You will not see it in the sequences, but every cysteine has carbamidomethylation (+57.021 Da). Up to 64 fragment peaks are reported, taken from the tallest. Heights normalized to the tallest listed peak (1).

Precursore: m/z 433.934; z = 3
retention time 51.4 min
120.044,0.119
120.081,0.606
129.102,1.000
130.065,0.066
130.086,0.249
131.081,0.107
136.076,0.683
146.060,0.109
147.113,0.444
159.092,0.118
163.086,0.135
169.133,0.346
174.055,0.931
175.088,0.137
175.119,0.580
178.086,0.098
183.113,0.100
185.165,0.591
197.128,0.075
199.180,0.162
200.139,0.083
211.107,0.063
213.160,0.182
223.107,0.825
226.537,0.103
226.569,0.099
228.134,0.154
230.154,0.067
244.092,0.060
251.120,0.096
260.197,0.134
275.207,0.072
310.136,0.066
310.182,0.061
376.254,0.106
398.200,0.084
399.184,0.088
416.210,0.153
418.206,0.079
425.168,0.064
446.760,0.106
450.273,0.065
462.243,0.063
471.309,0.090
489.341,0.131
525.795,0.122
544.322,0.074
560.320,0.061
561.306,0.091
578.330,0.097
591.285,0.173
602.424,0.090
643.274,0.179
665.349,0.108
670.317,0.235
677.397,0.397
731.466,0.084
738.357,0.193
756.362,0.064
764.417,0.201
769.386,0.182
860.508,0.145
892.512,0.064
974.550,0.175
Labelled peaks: 147.113 [y1 +K] | 275.207 [y2 +K] | 376.254 [y3 +T] | 489.341 [y4 +L] | 602.424 [y5 +I] | 731.466 [y6 +E] | 860.508 [y7 +E] | 974.550 [y8 +N] | 544.322 [y9^2+ +L] | 213.160 [b2 +LV] | 129.102 [y1-H2O] | 130.086 [y1-NH3] | 185.165 [a2]
Call: LVLNEEILTKK
Confidence in the match: very strong
Molecular formula: C59H106N14O18 | Calculated mass: 1298.7810 Da | Matched intensity: 27% | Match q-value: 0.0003 | Protein's organism: Fervidobacterium pennivorans

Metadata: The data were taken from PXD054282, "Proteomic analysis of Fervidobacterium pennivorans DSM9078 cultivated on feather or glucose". The biological material was derived from Fervidobacterium pennivorans DSM 9078. The sample: strain: DSM 9078; genome: CP003260. The digesting enzyme was trypsin. The mass spectrometer was Orbitrap Exploris 480.